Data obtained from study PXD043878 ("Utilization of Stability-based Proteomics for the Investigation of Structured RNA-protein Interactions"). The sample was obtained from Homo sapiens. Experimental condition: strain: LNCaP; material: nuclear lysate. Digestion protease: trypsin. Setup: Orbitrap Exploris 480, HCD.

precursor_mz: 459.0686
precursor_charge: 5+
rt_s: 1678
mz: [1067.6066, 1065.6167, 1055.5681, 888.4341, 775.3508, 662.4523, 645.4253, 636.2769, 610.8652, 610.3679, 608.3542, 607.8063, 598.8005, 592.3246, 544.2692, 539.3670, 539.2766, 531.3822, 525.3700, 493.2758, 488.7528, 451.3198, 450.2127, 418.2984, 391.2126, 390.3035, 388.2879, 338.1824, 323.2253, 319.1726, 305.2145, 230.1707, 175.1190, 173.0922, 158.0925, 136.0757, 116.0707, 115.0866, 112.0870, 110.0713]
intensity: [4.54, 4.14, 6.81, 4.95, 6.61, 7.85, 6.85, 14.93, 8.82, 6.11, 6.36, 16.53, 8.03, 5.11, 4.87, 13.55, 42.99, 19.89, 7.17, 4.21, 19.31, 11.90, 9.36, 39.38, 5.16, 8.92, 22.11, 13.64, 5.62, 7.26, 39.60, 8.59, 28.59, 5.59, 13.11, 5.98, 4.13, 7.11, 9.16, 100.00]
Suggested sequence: [TMTpro]-LLNK[TMTpro]HTALRGEMSGR
Probability correct: 0.99
Competing matches: n/a
Modifications: a TMTpro tag on the N-terminus and a TMTpro tag on K4; Elemental formula: C86[13C]14H173N27[15N]4O27S; Precursor error: -5.4 ppm; Explained intensity: 73%; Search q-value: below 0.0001; Neutral mass: 2290.307 Da
Peak annotations: H immonium 110.0713 | R-NH3 immonium 112.0870 | y1-NH3+ 158.0925 | internal-TA 173.0922 | y1+ 175.1190 | cleaved tag 305.2145 | y3+ 319.1726 | a1+ 390.3035 | b1+ 418.2984 | y4+ 450.2127 | y9++ 488.7528 | b2+ 531.3822 | y10++ 539.2766 | b4++ 539.3670 | y11-H2O++ 598.8005 | y11++ 607.8063 | y6+ 636.2769 | b3+ 645.4253 | y7-NH3+ 775.3508 | y8-NH3+ 888.4341